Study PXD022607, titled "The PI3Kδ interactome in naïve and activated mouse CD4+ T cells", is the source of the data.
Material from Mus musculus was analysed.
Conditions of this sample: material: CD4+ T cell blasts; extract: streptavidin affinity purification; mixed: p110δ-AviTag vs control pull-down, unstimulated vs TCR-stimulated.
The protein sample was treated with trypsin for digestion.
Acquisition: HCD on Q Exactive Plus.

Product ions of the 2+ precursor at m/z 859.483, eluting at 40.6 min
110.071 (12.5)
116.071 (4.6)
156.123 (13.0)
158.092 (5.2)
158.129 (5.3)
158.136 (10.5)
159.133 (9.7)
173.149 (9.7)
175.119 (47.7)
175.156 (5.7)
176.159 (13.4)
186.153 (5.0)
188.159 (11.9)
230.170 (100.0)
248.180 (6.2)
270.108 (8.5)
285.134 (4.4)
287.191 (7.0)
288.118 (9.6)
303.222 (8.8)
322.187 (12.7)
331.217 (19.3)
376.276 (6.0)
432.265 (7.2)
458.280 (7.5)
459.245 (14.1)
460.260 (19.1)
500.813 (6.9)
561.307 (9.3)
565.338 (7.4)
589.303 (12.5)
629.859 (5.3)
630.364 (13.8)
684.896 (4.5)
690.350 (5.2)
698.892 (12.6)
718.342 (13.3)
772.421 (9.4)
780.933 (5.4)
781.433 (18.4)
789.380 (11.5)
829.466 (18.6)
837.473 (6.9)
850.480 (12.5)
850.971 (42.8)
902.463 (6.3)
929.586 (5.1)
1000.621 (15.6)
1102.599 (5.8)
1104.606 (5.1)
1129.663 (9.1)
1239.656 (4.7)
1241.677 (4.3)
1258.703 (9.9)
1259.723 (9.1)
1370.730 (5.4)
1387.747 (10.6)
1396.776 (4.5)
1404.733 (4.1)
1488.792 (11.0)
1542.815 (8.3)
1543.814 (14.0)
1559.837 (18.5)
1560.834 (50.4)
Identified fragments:
y1: 175.119
y2: 322.187
y3: 459.245
y5: 929.586
y6: 1000.621
y6^2: 500.813
y7: 1129.663
y7^2: 565.338
y8: 1258.703
y8^2: 629.859
y9: 1387.747
b1: 331.217
b2: 460.260
b3: 589.303
b4: 718.342
b5: 789.380
b6: 902.463
b7: 1259.723
b7^2: 630.364
b8: 1396.776
b8^2: 698.892
b9^2: 772.421
y1-NH3: 158.092
y8-NH3: 1241.677
y9-NH3: 1370.730
a1: 303.222
a2: 432.265
a3: 561.307
a4: 690.350
parent-H2O^2: 850.480
parent-NH3^2: 850.971
int HF: 285.134
imm H: 110.071
intact tag: 230.170
Best match: [TMT6plex]-TEEEALK[TMT6plex]HFR, 0.99
Chemical formula: C71[13C]8H126N18[15N]2O22 | Matched intensity: 61% | Backbone bonds with an ion: 9 of 9 | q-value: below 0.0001 | Residues whose order the peaks leave open: none